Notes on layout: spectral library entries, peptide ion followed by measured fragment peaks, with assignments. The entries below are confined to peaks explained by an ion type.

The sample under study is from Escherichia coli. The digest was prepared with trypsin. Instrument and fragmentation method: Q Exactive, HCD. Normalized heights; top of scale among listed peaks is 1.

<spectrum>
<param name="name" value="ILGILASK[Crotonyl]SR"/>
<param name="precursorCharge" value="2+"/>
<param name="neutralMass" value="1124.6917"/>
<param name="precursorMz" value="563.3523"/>
<Mz>158.09 175.12 199.18 227.18 284.20 545.31 616.34 729.42 899.53</Mz>
<abundance>0.171 1.000 0.784 0.457 0.654 0.385 0.630 0.933 0.959</abundance>
<assignment>"y1-NH3" "y1" "a2" "b2" "b3" "y4" "y5" "y6" "y8"</assignment>
</spectrum>
Match confidence: secure, 99%

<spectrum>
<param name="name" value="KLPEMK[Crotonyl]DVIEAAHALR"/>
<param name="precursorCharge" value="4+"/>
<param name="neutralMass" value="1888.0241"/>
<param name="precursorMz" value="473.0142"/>
<Mz>104.05 110.07 175.12 224.18 242.19 248.65 288.20 319.69 358.14 359.24 375.21 384.21 440.75 468.28 490.29 496.30 547.80 554.26 567.34 599.32 638.37 669.29 767.42 880.50 910.47</Mz>
<abundance>0.268 0.477 0.510 0.102 0.164 0.297 0.194 0.228 0.344 0.433 0.360 0.288 0.456 0.157 0.098 0.388 0.171 0.138 0.498 0.127 0.834 0.330 1.000 0.337 0.121</abundance>
<assignment>"M immonium" "H immonium" "y1" "b2-H2O" "b2" "y4++" "y2" "y6++" "PEM internal" "y3" "y7-H2O++" "y7++" "y8++" "b4" "y9++" "y4" "y10++" "PEMK[Crotonyl] internal" "y5" "b5" "y6" "PEMK[Crotonyl]D internal" "y7" "y8" "b7"</assignment>
</spectrum>
Match confidence: secure, 99%

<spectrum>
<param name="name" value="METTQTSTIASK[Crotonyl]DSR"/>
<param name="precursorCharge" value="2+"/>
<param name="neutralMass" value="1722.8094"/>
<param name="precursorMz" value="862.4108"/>
<Mz>101.07 104.05 175.12 185.09 203.10 230.11 233.10 261.09 262.15 284.16 313.15 331.16 344.13 362.14 377.18 445.18 660.33 731.37 788.38 945.51 1032.53 1133.58 1362.68 1463.72</Mz>
<abundance>0.105 0.259 0.275 0.115 0.104 0.128 0.363 0.752 1.000 0.288 0.080 0.091 0.082 0.271 0.128 0.262 0.379 0.855 0.106 0.487 0.841 0.889 0.107 0.276</abundance>
<assignment>"Q immonium" "M immonium" "y1" "TT-H2O internal" "TT internal" "TQ internal" "a2" "b2" "y2" "SK[Crotonyl] internal" "TTQ-H2O internal" "TTQ internal" "b3-H2O" "b3" "y3" "b4-H2O" "y5" "y6" "y14-NH3++" "y8" "y9" "y10" "y12" "y13"</assignment>
</spectrum>
Match confidence: secure, 99%

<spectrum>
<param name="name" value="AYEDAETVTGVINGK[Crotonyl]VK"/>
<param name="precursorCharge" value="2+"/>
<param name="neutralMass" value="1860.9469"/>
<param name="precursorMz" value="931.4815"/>
<Mz>102.06 129.10 130.09 136.08 147.11 187.07 201.09 207.11 235.11 245.08 246.18 254.15 284.13 293.11 298.10 302.14 316.11 364.15 368.19 408.14 442.30 445.15 467.26 479.18 481.27 499.32 522.22 550.21 596.34 613.37 679.26 726.45 762.29 780.30 825.52 861.37 882.54 966.57 983.59 1082.66 1183.71 1312.75 1383.78 1498.81</Mz>
<abundance>0.064 0.064 0.061 0.414 0.108 0.065 0.109 0.568 0.411 0.077 0.106 0.068 0.062 0.129 0.095 0.048 0.154 0.112 0.143 0.198 0.081 0.067 0.061 0.202 0.051 0.263 0.083 0.154 0.070 0.397 0.090 0.393 0.130 0.066 0.112 0.062 0.606 0.068 1.000 0.355 0.399 0.202 0.083 0.069</abundance>
<assignment>"E immonium" "y1-H2O" "y1-NH3" "Y immonium" "y1" "DA internal" "AE internal" "a2" "b2" "ED internal" "y2" "GK[Crotonyl] internal" "AET-H2O internal" "YE internal" "EDA-H2O internal" "AET internal" "EDA internal" "b3" "NGK[Crotonyl] internal" "YED internal" "y3" "EDAE internal" "NGK[Crotonyl]V internal" "b4" "INGK[Crotonyl] internal" "y4" "a5" "b5" "y5-NH3" "y5" "b6" "y6" "b7-H2O" "b7" "y7" "b8-H2O" "y8" "y9-NH3" "y9" "y10" "y11" "y12" "y13" "y14"</assignment>
</spectrum>
Match confidence: secure, 99%

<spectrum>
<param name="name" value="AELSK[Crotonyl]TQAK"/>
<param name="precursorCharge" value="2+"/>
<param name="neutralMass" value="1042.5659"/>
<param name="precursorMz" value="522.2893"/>
<Mz>101.07 102.06 129.10 130.09 147.11 173.09 201.09 218.15 301.15 329.18 346.21 365.71 422.25 447.26 626.35 643.38 730.41 843.50</Mz>
<abundance>0.032 0.400 0.048 0.032 0.056 0.853 1.000 0.103 0.028 0.127 0.125 0.033 0.031 0.417 0.031 0.222 0.793 0.490</abundance>
<assignment>"Q immonium" "E immonium" "y1-H2O" "y1-NH3" "y1" "a2" "b2" "y2" "TQA internal" "y3-NH3" "y3" "y6++" "y7++" "y4" "y5-NH3" "y5" "y6" "y7"</assignment>
</spectrum>
Match confidence: secure, 99%